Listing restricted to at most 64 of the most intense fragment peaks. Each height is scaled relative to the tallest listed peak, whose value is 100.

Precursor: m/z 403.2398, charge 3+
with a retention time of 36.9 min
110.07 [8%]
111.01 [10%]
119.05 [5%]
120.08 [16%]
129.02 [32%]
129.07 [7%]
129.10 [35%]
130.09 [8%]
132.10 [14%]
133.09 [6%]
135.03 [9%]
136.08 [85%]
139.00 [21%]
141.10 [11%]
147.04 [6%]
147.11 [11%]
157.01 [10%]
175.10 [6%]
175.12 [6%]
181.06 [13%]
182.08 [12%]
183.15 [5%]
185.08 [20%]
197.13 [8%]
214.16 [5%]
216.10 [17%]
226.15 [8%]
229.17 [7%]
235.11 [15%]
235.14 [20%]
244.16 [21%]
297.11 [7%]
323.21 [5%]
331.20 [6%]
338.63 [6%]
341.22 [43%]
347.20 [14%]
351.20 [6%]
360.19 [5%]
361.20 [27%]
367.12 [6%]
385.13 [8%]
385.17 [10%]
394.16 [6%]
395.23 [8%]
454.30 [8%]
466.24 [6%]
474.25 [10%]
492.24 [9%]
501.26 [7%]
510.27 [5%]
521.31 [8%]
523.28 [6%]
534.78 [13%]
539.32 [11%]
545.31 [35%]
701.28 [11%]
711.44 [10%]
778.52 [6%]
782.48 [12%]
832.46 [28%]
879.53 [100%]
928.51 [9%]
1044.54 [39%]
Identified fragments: 147.11 [y1], 244.16 [y2], 341.22 [y3], 454.30 [y4], 711.44 [y6], 782.48 [y7], 879.53 [y8], 216.10 [b2], 129.10 [y1-H2O], 130.09 [y1-NH3], 226.15 [y2-H2O], 323.21 [y3-H2O], 539.32 [int. PAEKL]
Best hit: SQLPAEKLPPK
Chance of being right: 0.99
Molecular formula: C55H94N14O16
Monoisotopic mass: 1206.6972 Da
Mass error: +0.3 ppm
Intensity explained: 31%
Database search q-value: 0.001
Protein: Transcription factor HIVEP2 (HIVEP2, P31629)
Protein's organism: Homo sapiens
Observed mass: 1206.698 Da

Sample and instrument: The sample was obtained from Homo sapiens. Recorded for this sample: material: primary tumor tissue (colon); clinical group: colorectal adenocarcinoma; extract: HLA class I peptides (W6/32 immunoprecipitation). Sample preparation did not include digestion with a protease. What were the spectra measured on? Orbitrap Ascend.